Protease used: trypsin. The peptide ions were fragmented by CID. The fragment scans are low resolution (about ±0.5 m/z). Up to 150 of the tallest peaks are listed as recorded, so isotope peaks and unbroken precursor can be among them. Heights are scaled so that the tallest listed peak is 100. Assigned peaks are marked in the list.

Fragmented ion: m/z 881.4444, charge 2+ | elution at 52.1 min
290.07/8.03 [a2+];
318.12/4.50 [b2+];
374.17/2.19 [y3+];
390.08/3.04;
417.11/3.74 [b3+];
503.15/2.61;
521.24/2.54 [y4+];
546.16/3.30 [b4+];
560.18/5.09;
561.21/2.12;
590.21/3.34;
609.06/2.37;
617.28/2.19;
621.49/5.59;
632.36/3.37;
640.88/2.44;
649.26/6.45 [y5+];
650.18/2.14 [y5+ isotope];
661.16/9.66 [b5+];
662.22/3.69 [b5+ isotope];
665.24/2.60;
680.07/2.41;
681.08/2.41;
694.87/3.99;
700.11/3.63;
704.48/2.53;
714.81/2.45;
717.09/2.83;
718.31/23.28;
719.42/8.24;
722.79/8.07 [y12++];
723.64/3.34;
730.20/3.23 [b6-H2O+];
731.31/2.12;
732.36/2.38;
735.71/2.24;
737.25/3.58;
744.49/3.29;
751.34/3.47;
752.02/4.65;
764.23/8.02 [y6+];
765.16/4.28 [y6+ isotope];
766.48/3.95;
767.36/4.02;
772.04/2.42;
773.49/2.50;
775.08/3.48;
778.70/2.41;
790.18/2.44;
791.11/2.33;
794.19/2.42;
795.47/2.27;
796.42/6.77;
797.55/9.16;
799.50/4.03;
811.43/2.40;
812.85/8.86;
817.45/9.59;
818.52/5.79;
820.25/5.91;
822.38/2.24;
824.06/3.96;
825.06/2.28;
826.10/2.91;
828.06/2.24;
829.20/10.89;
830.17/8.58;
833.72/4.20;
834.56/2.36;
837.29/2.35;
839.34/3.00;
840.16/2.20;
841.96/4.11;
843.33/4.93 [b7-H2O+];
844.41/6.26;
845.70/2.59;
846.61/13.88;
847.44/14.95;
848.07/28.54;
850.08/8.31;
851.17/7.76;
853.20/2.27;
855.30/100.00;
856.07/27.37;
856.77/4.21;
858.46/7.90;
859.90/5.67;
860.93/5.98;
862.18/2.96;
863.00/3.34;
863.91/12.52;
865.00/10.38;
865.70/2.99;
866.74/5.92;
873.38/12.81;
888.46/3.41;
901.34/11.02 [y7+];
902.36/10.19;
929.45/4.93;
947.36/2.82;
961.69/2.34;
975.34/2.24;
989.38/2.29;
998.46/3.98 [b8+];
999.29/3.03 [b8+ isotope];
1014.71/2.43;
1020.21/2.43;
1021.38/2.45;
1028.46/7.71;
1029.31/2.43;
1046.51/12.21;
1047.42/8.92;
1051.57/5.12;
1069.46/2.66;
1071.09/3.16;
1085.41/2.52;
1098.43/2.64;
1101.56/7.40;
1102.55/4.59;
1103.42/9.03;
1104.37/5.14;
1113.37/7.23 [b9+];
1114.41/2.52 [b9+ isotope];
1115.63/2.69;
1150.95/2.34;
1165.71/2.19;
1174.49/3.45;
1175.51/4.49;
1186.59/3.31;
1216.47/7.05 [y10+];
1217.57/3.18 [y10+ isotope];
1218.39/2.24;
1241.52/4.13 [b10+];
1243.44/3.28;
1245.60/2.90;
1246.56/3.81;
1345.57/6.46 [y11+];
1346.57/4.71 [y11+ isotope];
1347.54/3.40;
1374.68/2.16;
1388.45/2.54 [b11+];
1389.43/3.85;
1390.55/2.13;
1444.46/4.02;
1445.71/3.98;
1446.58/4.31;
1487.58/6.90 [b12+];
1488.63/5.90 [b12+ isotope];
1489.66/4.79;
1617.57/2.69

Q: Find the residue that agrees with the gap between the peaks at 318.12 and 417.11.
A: A difference of 98.99 is observed; it matches valine (V), residue mass 99.07.

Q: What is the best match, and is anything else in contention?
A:
1. (+57.02)-LFVEDSIHDQFVQK [probable]

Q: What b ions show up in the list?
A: b2, b3, b4, b5, b8, b9, b10, b11 and b12.

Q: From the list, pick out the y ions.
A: y3, y4, y5, y6, y7, y10, y11 and y12.

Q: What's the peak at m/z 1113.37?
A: m/z 1113.37 = b9+; the first 9 residues (LFVEDSIHD), charge 1+.